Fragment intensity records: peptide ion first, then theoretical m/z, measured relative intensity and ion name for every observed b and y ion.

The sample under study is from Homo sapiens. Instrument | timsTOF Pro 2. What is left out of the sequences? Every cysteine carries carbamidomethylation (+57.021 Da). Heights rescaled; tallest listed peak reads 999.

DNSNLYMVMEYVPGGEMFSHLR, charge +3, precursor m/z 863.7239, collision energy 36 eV
    317.109|901 b3+
    460.226|597 y7++
    544.236|847 b5+
    565.774|999 y10++
    707.299|847 b6+
    790.403|543 y6+
    826.882|836 y14++
    937.408|228 b8+
    941.936|912 y16++
    976.467|586 y8+
    1023.468|912 y17++
    1080.010|815 y18++
    1130.541|510 y10+
    1137.031|739 y19++
    1197.491|576 b10+
    1459.623|673 b12+

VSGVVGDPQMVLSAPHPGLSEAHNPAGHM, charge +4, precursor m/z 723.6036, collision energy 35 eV
    343.198|915 b4+
    512.229|484 y5+
    626.271|200 y6+
    763.330|631 y7+
    855.394|999 y17++
    911.936|641 y18++
    961.471|589 y19++
    1317.600|536 y13+

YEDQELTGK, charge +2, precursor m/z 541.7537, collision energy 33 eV
    204.134|983 y2+
    305.182|999 y3+
    418.266|564 y4+
    536.199|741 b4+
    547.309|500 y5+
    665.241|226 b5+
    675.367|411 y6+
    790.394|483 y7+
    919.437|338 y8+
    936.395|467 b8+

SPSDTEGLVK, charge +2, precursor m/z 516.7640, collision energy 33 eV
    246.181|839 y2+
    359.265|755 y3+
    416.287|850 y4+
    488.199|999 b5+
    646.377|829 y6+
    761.404|691 y7+
    848.436|542 y8+
    886.415|500 b9+
    945.489|372 y9+

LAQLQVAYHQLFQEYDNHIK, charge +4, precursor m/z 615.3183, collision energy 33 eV
    313.187|491 b3+
    397.256|524 y3+
    511.299|532 y4+
    554.330|229 b5+
    576.812|999 b10++
    597.283|270 y9++
    626.326|557 y5+
    724.435|598 b7+
    786.384|622 y12++
    789.389|852 y6+
    887.499|172 b8+
    918.432|516 y7+
    1024.557|385 b9+
    1046.490|221 y8+
    1073.539|598 y17++
    1306.643|401 y10+
    1434.701|213 y11+

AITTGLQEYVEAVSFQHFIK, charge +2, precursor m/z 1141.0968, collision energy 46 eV
    444.245|414 b5+
    557.329|785 b6+
    672.383|357 y5+
    814.430|956 b8+
    906.483|999 y7+
    1076.562|742 b10+
    1076.589|157 y9+
    1205.605|285 b11+
    1205.631|428 y10+
    1467.763|828 y12+